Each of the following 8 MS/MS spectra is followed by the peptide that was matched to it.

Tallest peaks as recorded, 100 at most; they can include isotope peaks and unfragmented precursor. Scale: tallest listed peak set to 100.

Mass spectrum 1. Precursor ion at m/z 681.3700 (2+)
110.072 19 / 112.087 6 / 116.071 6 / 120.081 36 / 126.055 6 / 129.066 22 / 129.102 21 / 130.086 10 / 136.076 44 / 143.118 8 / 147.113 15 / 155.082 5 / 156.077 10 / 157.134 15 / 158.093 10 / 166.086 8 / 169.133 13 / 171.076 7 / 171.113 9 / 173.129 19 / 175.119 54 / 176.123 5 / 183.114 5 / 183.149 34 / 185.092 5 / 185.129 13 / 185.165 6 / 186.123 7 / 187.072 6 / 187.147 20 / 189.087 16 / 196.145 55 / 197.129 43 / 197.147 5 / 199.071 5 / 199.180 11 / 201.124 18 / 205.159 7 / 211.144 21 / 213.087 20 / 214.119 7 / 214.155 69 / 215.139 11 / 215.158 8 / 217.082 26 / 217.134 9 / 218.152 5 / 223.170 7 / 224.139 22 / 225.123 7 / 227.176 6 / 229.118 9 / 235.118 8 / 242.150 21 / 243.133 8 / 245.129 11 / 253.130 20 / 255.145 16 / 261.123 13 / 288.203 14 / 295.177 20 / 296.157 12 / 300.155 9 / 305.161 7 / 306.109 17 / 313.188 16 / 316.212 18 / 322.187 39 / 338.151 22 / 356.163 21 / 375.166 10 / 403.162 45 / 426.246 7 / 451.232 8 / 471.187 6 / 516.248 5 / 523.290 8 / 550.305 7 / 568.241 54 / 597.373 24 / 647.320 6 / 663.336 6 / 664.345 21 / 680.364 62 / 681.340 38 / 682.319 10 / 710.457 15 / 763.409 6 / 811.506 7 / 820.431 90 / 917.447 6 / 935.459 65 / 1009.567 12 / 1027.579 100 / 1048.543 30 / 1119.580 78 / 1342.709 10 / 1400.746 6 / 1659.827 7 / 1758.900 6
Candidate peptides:
1. QIALN[Deamidated]GVNVEFR as its M+1 isotope (90%)
Share of listed intensity explained: 35%
Neutral mass: 1360.725 Da (M+1 peak)
Explained peaks: 112.087 -> immonium R-NH3, 120.081 -> immonium F, 158.093 -> y1-NH3, 175.119 -> y1, 176.123 -> y1 M+1, 214.155 -> a2, 215.158 -> a2 M+1, 224.139 -> b2-H2O, 225.123 -> b2-NH3, 242.150 -> b2, 295.177 -> b3-H2O, 296.157 -> b3-NH3, 300.155 -> internal-ALN[Deamidated], 305.161 -> y2-NH3, 313.188 -> b3, 322.187 -> y2, 451.232 -> y3, 523.290 -> b5-H2O, 550.305 -> y4, 647.320 -> y5-NH3, 664.345 -> y5, 763.409 -> y6, 820.431 -> y7, 917.447 -> y8-H2O, 935.459 -> y8, 1048.543 -> y9, 1119.580 -> y10

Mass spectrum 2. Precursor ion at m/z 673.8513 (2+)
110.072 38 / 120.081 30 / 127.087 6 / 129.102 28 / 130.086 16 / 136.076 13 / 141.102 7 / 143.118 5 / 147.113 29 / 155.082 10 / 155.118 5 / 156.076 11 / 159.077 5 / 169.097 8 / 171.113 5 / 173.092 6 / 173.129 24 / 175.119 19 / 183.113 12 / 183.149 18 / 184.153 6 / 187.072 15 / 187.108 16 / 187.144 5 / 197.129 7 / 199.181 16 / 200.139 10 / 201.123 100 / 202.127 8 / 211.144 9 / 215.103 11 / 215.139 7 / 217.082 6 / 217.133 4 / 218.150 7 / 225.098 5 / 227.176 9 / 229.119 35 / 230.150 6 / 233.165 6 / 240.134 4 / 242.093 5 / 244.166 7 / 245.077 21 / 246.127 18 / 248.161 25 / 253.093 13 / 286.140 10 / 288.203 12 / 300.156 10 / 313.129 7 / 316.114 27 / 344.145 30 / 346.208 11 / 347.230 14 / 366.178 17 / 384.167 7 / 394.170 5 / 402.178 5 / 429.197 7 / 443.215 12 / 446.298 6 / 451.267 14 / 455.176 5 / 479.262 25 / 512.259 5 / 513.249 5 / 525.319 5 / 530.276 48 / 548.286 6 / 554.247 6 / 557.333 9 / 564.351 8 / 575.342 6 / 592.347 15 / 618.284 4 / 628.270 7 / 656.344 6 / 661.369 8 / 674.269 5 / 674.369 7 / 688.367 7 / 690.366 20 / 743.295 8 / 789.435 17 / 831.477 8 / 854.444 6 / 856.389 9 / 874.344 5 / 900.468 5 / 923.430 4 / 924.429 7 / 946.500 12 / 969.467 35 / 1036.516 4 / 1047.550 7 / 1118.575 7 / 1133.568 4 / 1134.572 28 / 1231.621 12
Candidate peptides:
1. DIATDGLLW[Oxidation]GAAK (90%)
Share of listed intensity explained: 25%
Neutral mass: 1345.688 Da
Explained peaks: 129.102 -> y1-H2O, 130.086 -> y1-NH3, 147.113 -> y1, 200.139 -> y2-H2O, 201.123 -> a2, 202.127 -> a2 M+1, 218.150 -> y2, 229.119 -> b2, 286.140 -> internal-DGL, 300.156 -> b3, 346.208 -> y4, 402.178 -> internal-W[Oxidation]GAA, 548.286 -> y5, 661.369 -> y6, 831.477 -> y8, 946.500 -> y9, 1047.550 -> y10, 1118.575 -> y11

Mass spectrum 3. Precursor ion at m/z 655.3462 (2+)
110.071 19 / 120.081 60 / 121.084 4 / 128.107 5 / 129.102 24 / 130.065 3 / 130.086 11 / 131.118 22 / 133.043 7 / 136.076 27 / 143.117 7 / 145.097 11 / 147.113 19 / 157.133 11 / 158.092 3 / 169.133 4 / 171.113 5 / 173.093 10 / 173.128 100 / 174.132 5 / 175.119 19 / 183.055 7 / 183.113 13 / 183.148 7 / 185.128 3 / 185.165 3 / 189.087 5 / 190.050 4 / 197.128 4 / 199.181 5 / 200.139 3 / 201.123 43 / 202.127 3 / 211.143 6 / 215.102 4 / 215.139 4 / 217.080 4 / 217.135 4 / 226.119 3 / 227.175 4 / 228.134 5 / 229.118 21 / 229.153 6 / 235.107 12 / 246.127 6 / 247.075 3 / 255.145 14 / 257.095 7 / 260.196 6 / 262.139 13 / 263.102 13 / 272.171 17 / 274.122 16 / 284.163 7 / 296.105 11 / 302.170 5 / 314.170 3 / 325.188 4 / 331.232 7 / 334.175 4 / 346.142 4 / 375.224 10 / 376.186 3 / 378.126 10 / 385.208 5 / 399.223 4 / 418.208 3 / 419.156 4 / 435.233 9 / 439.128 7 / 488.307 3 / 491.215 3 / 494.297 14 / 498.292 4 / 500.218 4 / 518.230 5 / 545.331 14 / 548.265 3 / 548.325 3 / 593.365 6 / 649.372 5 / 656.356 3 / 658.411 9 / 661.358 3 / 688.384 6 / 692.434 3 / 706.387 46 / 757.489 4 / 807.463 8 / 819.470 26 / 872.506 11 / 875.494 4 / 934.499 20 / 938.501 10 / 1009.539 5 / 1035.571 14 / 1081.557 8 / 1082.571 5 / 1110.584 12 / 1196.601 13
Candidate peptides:
1. LDFDLGTLYPR (99%)
Share of listed intensity explained: 35%
Neutral mass: 1308.678 Da
Explained peaks: 120.081 -> immonium F, 121.084 -> immonium F M+1, 136.076 -> immonium Y, 158.092 -> y1-NH3, 175.119 -> y1, 201.123 -> a2, 202.127 -> a2 M+1, 229.118 -> b2, 255.145 -> y2-NH3, 272.171 -> y2, 325.188 -> y5^2+, 376.186 -> b3, 418.208 -> y3-NH3, 435.233 -> y3, 491.215 -> b4, 548.325 -> y4, 649.372 -> y5, 688.384 -> y6-H2O, 706.387 -> y6, 819.470 -> y7, 934.499 -> y8, 1081.557 -> y9, 1196.601 -> y10

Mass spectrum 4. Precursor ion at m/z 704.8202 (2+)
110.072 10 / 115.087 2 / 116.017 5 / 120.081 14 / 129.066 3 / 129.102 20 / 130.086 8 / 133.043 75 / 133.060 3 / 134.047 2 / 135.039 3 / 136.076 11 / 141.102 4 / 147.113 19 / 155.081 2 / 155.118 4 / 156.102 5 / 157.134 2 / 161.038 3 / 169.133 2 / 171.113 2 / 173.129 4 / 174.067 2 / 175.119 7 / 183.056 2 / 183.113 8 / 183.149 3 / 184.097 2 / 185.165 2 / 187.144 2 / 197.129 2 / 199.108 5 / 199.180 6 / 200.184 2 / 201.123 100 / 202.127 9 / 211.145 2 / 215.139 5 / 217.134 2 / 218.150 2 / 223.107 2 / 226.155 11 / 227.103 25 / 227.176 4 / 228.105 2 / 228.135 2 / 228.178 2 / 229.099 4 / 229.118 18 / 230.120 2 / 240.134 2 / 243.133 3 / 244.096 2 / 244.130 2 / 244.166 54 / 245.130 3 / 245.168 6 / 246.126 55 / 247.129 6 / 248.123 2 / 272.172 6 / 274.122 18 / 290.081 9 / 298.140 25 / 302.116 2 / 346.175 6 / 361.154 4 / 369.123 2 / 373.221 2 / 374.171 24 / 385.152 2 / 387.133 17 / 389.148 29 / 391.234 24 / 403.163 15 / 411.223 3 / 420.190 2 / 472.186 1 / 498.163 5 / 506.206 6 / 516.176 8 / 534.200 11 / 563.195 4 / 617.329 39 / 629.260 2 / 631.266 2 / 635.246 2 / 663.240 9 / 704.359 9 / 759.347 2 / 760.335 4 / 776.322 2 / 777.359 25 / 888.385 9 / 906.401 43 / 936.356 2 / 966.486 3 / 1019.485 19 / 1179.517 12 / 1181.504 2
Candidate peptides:
1. DIC[Carbamidomethyl]IEC[Carbamidomethyl]PEFPK as its M+1 isotope (99%)
Share of listed intensity explained: 78%
Neutral mass: 1407.626 Da (M+1 peak)
Explained peaks: 120.081 -> immonium F, 129.102 -> y1-H2O, 130.086 -> y1-NH3, 133.043 -> immonium C(cam), 134.047 -> immonium C(cam) M+1, 147.113 -> y1, 199.108 -> internal-PE-CO, 201.123 -> a2, 202.127 -> a2 M+1, 215.139 -> internal-IE-CO, 217.134 -> internal-FP-CO, 226.155 -> y2-H2O, 227.103 -> internal-PE, 228.105 -> internal-PE M+1, 229.118 -> b2, 230.120 -> b2 M+1, 243.133 -> internal-IE, 244.166 -> y2, 245.130 -> internal-FP, 245.168 -> y2 M+1, 246.126 -> internal-IC[Carbamidomethyl]-CO, 247.129 -> internal-IC[Carbamidomethyl]-CO M+1, 274.122 -> internal-IC[Carbamidomethyl], 290.081 -> internal-EC[Carbamidomethyl], 361.154 -> a3, 369.123 -> internal-EC[Carbamidomethyl]P-H2O, 373.221 -> y3-H2O, 374.171 -> internal-PEF, 385.152 -> internal-C[Carbamidomethyl]IE-H2O, 387.133 -> internal-EC[Carbamidomethyl]P, 389.148 -> b3, 391.234 -> y3, 403.163 -> internal-C[Carbamidomethyl]IE, 516.176 -> internal-EC[Carbamidomethyl]PE, 534.200 -> internal-C[Carbamidomethyl]PEF, 563.195 -> internal-C[Carbamidomethyl]IEC[Carbamidomethyl], 617.329 -> y5, 759.347 -> y6-H2O, 760.335 -> y6-NH3, 777.359 -> y6, 888.385 -> y7-H2O, 906.401 -> y7, 1019.485 -> y8, 1179.517 -> y9

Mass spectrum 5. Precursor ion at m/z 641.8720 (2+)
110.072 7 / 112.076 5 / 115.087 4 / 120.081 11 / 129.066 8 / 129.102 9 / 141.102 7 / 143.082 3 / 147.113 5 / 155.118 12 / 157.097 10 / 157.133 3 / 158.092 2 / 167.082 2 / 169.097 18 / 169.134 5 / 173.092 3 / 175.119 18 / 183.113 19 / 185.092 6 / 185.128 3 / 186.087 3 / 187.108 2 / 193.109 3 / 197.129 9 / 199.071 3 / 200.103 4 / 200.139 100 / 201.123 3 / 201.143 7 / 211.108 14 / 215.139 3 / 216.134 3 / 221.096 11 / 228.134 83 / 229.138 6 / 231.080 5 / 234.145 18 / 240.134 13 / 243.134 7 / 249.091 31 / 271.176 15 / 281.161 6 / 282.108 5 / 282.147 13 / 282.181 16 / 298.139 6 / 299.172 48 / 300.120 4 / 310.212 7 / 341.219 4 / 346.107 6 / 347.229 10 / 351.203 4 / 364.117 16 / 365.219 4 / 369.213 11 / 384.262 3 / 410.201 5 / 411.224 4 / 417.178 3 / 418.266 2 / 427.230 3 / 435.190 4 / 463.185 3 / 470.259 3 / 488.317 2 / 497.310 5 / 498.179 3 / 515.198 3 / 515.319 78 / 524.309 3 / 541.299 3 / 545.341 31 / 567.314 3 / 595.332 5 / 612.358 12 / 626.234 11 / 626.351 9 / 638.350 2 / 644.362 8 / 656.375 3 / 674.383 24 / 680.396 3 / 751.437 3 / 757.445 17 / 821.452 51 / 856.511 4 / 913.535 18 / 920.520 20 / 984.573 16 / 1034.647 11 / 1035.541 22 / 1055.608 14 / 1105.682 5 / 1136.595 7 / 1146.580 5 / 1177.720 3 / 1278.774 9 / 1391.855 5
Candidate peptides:
1. NLAAGVLEPAISK (99%)
Share of listed intensity explained: 58%
Neutral mass: 1281.729 Da
Explained peaks: 115.087 -> internal-AA-CO, 129.066 -> internal-AG, 129.102 -> y1-H2O, 141.102 -> internal-PA-CO, 143.082 -> internal-AA, 147.113 -> y1, 157.097 -> internal-GV, 157.133 -> internal-LA-CO, 169.097 -> internal-PA, 183.113 -> internal-IS-H2O, 185.128 -> internal-LA, 200.103 -> internal-AAG, 200.139 -> a2, 201.123 -> internal-IS, 201.143 -> a2 M+1, 211.108 -> b2-NH3, 215.139 -> internal-LE-CO, 216.134 -> y2-H2O, 228.134 -> b2, 229.138 -> b2 M+1, 234.145 -> y2, 243.134 -> internal-LE, 271.176 -> a3, 281.161 -> b3-H2O, 282.147 -> b3-NH3, 282.181 -> internal-PAI, 298.139 -> internal-EPA, 299.172 -> b3, 341.219 -> internal-AGVL, 347.229 -> y3, 369.213 -> internal-PAIS, 410.201 -> b5-NH3, 411.224 -> internal-LEPA, 418.266 -> y4, 427.230 -> b5, 497.310 -> y5-H2O, 515.319 -> y5, 626.351 -> y6-H2O, 644.362 -> y6, 757.445 -> y7, 856.511 -> y8, 913.535 -> y9, 984.573 -> y10, 1055.608 -> y11

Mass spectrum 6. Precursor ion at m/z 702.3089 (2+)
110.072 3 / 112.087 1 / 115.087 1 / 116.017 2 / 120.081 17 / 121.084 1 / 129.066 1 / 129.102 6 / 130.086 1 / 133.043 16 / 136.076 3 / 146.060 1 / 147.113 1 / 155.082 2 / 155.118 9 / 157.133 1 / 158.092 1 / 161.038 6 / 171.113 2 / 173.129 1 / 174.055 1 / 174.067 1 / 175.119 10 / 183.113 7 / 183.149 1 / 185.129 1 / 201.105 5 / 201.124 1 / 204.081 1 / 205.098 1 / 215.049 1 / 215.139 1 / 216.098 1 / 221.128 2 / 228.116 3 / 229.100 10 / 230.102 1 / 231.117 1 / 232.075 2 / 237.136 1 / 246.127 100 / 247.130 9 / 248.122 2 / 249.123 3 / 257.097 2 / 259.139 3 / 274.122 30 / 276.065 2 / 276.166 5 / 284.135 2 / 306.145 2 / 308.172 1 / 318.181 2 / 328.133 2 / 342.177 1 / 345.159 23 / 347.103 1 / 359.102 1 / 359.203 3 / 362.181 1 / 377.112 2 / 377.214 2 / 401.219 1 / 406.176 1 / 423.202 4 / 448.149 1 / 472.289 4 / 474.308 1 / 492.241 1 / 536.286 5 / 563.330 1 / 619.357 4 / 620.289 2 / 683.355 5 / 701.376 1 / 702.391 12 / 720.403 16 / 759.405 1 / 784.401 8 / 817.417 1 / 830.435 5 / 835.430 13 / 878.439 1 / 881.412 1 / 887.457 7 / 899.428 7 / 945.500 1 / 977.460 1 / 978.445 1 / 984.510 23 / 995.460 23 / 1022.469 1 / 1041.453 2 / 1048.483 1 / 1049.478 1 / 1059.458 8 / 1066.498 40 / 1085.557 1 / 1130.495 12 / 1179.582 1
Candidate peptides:
1. C[Carbamidomethyl]LAC[Carbamidomethyl]DTFLM[Oxidation]TR (99%)
Share of listed intensity explained: 71%
Neutral mass: 1402.603 Da
Explained peaks: 112.087 -> immonium R-NH3, 120.081 -> immonium F, 121.084 -> immonium F M+1, 133.043 -> a1, 157.133 -> internal-LA-CO, 158.092 -> y1-NH3, 175.119 -> y1, 185.129 -> internal-LA, 204.081 -> internal-AC[Carbamidomethyl]-CO, 221.128 -> internal-TF-CO, 232.075 -> internal-AC[Carbamidomethyl], 246.127 -> a2, 247.130 -> a2 M+1, 249.123 -> internal-TF, 259.139 -> y2-NH3, 274.122 -> b2, 276.065 -> internal-C[Carbamidomethyl]D, 276.166 -> y2, 342.177 -> y5^2+, 345.159 -> b3, 347.103 -> internal-AC[Carbamidomethyl]D, 359.102 -> internal-C[Carbamidomethyl]DT-H2O, 359.203 -> y3-CH4SO, 377.112 -> internal-C[Carbamidomethyl]DT, 406.176 -> y3-NH3, 423.202 -> y3, 448.149 -> internal-AC[Carbamidomethyl]DT, 472.289 -> y4-CH4SO, 536.286 -> y4, 619.357 -> y5-CH4SO, 683.355 -> y5, 720.403 -> y6-CH4SO, 784.401 -> y6, 835.430 -> y7-CH4SO, 881.412 -> y7-H2O, 899.428 -> y7, 995.460 -> y8-CH4SO, 1041.453 -> y8-H2O, 1059.458 -> y8, 1066.498 -> y9-CH4SO, 1130.495 -> y9, 1179.582 -> y10-CH4SO

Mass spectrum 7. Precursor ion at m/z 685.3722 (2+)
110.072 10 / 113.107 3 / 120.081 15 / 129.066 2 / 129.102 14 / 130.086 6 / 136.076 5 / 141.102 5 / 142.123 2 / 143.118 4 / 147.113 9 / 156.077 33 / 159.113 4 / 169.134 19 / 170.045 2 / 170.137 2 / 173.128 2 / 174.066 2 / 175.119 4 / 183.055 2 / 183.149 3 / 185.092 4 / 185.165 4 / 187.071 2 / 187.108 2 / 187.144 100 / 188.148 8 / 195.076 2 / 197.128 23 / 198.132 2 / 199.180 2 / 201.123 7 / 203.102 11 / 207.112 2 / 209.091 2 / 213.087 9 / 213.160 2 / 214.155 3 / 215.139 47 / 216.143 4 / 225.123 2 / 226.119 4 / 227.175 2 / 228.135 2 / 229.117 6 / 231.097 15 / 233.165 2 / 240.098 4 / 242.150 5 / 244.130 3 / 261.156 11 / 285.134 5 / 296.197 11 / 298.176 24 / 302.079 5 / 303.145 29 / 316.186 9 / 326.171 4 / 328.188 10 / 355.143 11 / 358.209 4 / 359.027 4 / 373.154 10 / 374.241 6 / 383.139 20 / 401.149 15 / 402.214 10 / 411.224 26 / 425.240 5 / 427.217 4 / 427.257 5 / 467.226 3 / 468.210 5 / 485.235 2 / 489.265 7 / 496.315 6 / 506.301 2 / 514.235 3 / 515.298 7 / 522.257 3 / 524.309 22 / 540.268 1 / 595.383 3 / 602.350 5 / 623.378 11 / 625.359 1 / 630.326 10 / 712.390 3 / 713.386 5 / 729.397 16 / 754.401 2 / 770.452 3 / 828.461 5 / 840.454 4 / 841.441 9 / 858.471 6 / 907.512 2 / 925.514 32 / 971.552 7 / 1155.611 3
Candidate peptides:
1. TLTEPVVDLVFH (99%)
Share of listed intensity explained: 65%
Neutral mass: 1368.730 Da
Explained peaks: 110.072 -> immonium H, 120.081 -> immonium F, 156.077 -> y1, 185.165 -> internal-LV-CO, 187.144 -> a2, 188.148 -> a2 M+1, 197.128 -> b2-H2O, 198.132 -> b2-H2O M+1, 201.123 -> internal-DL-CO, 203.102 -> internal-TE-CO, 213.087 -> internal-TE-H2O, 213.160 -> internal-LV, 215.139 -> b2, 216.143 -> b2 M+1, 229.117 -> internal-DL, 231.097 -> internal-TE, 285.134 -> y2-H2O, 296.197 -> internal-PVV, 298.176 -> b3-H2O, 303.145 -> y2, 316.186 -> b3, 326.171 -> internal-EPV, 328.188 -> internal-VDL, 402.214 -> y3, 411.224 -> internal-PVVD, 425.240 -> internal-EPVV, 427.217 -> b4-H2O, 427.257 -> internal-VVDL, 515.298 -> y4, 524.309 -> internal-PVVDL, 623.378 -> internal-PVVDLV, 630.326 -> y5, 729.397 -> y6, 828.461 -> y7, 907.512 -> y8-H2O, 925.514 -> y8, 1155.611 -> y10

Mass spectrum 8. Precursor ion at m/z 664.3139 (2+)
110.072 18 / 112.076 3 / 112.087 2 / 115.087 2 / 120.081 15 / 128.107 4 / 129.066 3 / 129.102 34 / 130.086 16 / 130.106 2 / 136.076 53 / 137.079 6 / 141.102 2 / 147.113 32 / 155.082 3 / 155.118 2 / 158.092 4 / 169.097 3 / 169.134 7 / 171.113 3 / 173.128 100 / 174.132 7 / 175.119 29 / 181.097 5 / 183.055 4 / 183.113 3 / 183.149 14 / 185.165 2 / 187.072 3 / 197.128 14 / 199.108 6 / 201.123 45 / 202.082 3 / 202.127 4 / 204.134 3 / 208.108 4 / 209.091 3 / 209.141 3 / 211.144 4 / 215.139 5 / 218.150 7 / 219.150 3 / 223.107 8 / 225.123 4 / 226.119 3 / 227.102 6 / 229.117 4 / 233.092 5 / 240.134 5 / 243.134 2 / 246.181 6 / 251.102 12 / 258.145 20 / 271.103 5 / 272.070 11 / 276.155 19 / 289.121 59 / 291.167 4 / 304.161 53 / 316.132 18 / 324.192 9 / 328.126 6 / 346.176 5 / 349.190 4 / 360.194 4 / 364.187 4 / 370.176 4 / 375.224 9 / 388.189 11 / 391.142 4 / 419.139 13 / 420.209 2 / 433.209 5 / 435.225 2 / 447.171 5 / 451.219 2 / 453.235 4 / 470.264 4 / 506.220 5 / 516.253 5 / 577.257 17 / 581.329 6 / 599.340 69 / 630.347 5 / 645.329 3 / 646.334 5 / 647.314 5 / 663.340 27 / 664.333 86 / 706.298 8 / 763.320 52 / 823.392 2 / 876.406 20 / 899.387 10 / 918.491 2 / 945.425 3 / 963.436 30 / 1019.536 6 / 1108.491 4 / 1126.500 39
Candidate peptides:
1. TVYSLGEASDER as its M+1 isotope (99%)
Share of listed intensity explained: 45%
Neutral mass: 1326.613 Da (M+1 peak)
Explained peaks: 112.087 -> immonium R-NH3, 136.076 -> immonium Y, 137.079 -> immonium Y M+1, 158.092 -> y1-NH3, 171.113 -> internal-LG, 173.128 -> a2, 174.132 -> a2 M+1, 175.119 -> y1, 183.113 -> b2-H2O, 187.072 -> internal-GE, 201.123 -> b2, 202.127 -> b2 M+1, 223.107 -> internal-YS-CO, 233.092 -> internal-YS-H2O, 240.134 -> internal-SLG-H2O, 251.102 -> internal-YS, 258.145 -> internal-SLG, 304.161 -> y2, 346.176 -> b3-H2O, 364.187 -> b3, 433.209 -> b4-H2O, 451.219 -> b4, 506.220 -> y4, 577.257 -> y5, 706.298 -> y6, 763.320 -> y7, 876.406 -> y8, 945.425 -> y9-H2O, 963.436 -> y9, 1108.491 -> y10-H2O, 1126.500 -> y10

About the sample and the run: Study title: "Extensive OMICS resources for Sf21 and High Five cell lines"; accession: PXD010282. Organisms in this study: Spodoptera frugiperda and Trichoplusia ni. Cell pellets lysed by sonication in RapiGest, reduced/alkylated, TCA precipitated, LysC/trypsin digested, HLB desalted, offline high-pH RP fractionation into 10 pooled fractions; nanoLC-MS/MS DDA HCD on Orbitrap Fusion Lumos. The digest was prepared with trypsin. Peaks come from MaxQuant's processed lists, in which most multiply charged fragments are given as 1+.